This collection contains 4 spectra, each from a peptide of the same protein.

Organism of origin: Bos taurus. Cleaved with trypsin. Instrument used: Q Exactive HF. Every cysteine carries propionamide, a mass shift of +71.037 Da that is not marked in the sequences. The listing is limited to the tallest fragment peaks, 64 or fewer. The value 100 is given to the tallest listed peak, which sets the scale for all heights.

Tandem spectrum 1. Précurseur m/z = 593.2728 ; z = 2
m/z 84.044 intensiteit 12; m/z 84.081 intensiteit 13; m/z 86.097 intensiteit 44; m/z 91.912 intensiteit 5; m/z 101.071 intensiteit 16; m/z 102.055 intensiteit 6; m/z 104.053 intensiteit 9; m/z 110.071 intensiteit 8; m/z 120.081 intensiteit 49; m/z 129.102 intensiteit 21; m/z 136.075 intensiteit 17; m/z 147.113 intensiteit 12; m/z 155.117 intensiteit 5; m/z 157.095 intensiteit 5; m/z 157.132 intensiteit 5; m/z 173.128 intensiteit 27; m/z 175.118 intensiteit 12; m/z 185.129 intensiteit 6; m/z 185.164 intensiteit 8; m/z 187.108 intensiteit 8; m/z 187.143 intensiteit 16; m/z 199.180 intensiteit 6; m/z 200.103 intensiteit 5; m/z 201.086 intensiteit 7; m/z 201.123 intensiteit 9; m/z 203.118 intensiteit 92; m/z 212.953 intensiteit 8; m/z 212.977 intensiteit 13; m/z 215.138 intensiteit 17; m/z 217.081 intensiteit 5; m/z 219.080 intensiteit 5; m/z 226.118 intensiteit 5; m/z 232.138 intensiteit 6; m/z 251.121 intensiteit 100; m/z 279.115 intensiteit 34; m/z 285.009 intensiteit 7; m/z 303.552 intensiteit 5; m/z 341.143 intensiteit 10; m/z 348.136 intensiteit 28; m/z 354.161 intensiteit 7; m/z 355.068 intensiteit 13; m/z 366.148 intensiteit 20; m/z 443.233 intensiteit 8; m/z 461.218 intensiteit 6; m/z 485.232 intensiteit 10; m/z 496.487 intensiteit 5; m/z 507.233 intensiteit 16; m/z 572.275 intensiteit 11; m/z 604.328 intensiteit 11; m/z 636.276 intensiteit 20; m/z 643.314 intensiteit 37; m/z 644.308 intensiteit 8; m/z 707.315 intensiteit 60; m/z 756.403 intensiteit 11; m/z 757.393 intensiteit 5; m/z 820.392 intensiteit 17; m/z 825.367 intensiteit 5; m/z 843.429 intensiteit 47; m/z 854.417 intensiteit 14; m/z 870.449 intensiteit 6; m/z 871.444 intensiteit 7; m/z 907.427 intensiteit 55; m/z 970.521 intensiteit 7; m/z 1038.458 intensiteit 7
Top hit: FMSIAEQM(+15.99)GR
ID confidence: firm
Annotated peaks:
251.121	a2
707.315	y6
907.427	y8
120.081	Imm-F
843.429	y8-CH4SO
86.097	Imm-L/I
643.314	y6-CH4SO
279.115	b2
348.136	b3-H2O
173.128	int. SI-CO
636.276	y5
366.148	b3
820.392	y7
101.071	Imm-Q
507.233	y4
175.118	y1
84.044	Imm-E-H2O
572.275	y5-CH4SO
756.403	y7-CH4SO
201.123	int. SI
104.053	Imm-M
443.233	y4-CH4SO
201.086	int. AE
354.161	y6++
1038.458	y9
461.218	b4-H2O
102.055	Imm-E
185.129	int. IA
232.138	y2
219.080	int. MS
157.132	int. IA-CO

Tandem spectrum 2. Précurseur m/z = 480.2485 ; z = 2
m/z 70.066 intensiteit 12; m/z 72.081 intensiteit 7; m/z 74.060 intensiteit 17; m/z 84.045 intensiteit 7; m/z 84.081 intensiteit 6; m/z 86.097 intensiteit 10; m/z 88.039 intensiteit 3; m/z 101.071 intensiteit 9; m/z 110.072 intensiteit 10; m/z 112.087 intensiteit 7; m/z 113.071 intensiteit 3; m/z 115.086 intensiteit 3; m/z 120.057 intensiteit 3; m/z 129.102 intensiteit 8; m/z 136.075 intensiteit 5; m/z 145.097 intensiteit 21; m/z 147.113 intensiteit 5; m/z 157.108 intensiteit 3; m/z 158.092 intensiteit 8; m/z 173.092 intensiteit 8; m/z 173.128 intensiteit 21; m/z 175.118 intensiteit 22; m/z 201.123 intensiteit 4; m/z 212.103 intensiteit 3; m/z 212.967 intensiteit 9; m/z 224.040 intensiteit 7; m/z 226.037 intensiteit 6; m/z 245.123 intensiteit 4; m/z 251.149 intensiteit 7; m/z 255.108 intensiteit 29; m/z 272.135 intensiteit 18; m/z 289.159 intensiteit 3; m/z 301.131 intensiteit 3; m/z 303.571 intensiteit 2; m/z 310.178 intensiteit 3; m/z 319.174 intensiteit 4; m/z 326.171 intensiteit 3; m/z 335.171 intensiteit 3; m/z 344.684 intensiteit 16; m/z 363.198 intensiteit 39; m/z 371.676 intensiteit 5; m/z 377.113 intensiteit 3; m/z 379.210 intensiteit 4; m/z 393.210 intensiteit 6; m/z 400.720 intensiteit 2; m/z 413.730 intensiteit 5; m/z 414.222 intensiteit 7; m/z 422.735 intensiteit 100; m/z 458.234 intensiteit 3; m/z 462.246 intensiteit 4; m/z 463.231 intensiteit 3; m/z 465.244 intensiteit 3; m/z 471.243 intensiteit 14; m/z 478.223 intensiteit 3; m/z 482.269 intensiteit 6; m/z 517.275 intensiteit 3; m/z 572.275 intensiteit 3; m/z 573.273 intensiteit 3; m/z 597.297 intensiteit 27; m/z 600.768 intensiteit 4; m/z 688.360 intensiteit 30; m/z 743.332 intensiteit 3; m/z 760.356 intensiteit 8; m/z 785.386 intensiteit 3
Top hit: DRPLDTSR
ID confidence: firm
Annotated peaks:
422.735	y7++
363.198	y3
688.360	y6
255.108	b2-NH3
597.297	b5
175.118	y1
272.135	b2
74.060	Imm-T
344.684	y6++
471.243	precursor-H2O++
70.066	Imm-P
86.097	Imm-L/I
158.092	y1-NH3
112.087	Imm-R-NH3
414.222	y7-NH3++
482.269	b4
413.730	y7-H2O++
245.123	y2-NH3
478.223	y4
465.244	b4-NH3
157.108	y1-H2O
326.171	int. PLD
88.039	a1

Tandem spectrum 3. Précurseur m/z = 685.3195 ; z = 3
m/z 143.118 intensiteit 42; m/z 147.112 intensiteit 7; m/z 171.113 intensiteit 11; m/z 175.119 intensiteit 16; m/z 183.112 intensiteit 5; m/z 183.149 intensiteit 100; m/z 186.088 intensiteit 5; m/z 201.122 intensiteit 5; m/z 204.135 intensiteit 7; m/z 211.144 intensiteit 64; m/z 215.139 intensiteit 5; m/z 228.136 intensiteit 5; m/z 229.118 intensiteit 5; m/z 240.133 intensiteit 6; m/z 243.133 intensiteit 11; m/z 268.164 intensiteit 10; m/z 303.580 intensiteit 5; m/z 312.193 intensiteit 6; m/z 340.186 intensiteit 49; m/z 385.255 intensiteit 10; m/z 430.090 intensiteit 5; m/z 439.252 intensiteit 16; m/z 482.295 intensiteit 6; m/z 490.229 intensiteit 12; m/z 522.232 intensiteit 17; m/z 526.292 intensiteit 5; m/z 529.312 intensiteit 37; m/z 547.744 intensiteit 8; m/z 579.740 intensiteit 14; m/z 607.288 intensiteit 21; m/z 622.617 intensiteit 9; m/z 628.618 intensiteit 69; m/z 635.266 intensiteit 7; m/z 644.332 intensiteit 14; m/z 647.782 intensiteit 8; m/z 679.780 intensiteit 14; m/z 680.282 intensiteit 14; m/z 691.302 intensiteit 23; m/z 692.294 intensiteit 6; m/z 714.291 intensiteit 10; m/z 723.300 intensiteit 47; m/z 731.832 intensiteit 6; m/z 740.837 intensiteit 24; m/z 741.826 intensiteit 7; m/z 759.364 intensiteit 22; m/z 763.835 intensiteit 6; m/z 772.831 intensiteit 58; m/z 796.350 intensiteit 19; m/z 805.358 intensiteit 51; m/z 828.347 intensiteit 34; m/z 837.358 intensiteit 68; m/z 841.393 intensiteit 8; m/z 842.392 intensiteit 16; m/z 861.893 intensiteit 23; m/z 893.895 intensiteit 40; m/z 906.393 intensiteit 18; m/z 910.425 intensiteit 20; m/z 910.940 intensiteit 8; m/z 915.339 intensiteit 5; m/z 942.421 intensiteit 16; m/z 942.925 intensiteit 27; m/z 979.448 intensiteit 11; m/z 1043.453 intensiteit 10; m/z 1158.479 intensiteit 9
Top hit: GLPLEVSAEDHM(+15.99)DDGSPIR
ID confidence: firm
Annotated peaks:
183.149	int. LP-CO
628.618	y17+++
837.358	y15++
211.144	int. LP
772.831	y14++
805.358	y15-CH4SO++
340.186	int. PLE
723.300	y13++
143.118	a2
893.895	y16++
529.312	y5
828.347	y15-H2O++
942.925	y17++ isotope
740.837	y14-CH4SO++
861.893	y16-CH4SO++
691.302	y13-CH4SO++
759.364	y7
910.425	y17-CH4SO++
906.393	y8
522.232	y9++
942.421	y17++
842.392	y8-CH4SO
175.119	y1
439.252	int. PLEV
644.332	y6
579.740	y10++
679.780	y12++
680.282	y12++ isotope
490.229	y9-CH4SO++
171.113	b2
243.133	int. LE
1043.453	y9
385.255	y3
268.164	b3
714.291	y13-H2O++
1158.479	y10
647.782	y12-CH4SO++
547.744	y10-CH4SO++
635.266	y11-H2O++
763.835	y14-H2O++
215.139	int. LE-CO
229.118	int. EV
228.136	y4-NH3++
201.122	int. EV-CO

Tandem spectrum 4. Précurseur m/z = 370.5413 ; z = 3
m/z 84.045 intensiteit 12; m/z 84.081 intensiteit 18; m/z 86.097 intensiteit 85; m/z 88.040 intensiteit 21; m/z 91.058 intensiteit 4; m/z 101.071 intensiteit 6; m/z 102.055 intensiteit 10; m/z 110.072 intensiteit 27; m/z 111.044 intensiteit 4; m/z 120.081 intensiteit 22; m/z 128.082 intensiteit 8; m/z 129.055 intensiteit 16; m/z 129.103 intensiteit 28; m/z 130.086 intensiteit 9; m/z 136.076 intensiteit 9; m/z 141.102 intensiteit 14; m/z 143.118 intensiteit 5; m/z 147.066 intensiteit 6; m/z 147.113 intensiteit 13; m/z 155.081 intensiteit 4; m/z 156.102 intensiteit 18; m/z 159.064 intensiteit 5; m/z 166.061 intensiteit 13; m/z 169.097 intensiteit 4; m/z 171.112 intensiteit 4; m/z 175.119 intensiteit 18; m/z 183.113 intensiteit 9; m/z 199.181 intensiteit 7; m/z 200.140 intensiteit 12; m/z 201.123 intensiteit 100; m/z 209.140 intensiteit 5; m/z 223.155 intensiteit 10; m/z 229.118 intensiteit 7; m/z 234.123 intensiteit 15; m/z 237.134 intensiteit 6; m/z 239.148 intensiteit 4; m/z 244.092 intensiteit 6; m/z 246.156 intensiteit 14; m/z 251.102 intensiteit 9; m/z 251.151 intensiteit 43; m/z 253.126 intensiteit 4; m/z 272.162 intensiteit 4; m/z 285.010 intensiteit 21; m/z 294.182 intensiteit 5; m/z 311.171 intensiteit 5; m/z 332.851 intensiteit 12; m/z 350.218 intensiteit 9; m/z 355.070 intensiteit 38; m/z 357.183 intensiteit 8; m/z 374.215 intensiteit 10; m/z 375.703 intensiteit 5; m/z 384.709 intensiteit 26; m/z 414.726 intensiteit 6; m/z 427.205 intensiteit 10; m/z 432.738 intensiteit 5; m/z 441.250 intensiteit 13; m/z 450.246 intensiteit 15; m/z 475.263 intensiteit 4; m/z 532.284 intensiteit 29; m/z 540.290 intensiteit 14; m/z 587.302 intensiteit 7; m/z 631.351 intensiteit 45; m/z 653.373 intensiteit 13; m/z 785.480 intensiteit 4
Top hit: DLLHVGTQAR
ID confidence: firm
Annotated peaks:
201.123	a2
86.097	Imm-L/I
631.351	y6
251.151	int. LH
532.284	y5
110.072	Imm-H
384.709	y7++
88.040	a1
175.119	y1
246.156	y2
441.250	y8++
84.045	Imm-Q-NH3
223.155	int. LH-CO
374.215	y3
350.218	int. LHV
229.118	b2
101.071	Imm-Q
237.134	int. HV
375.703	y7-H2O++
432.738	b8++
209.140	int. HV-CO
475.263	y4

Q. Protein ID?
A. 5-oxoprolinase (OPLAH, Q75WB5).

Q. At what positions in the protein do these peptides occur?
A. DRPLDTSR (66-73), DLLHVGTQAR (106-115), FMSIAEQMGR (745-754), GLPLEVSAEDHMDDGSPIR (979-997).

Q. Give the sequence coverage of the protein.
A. Out of 1288 residues, 47; that is 4%.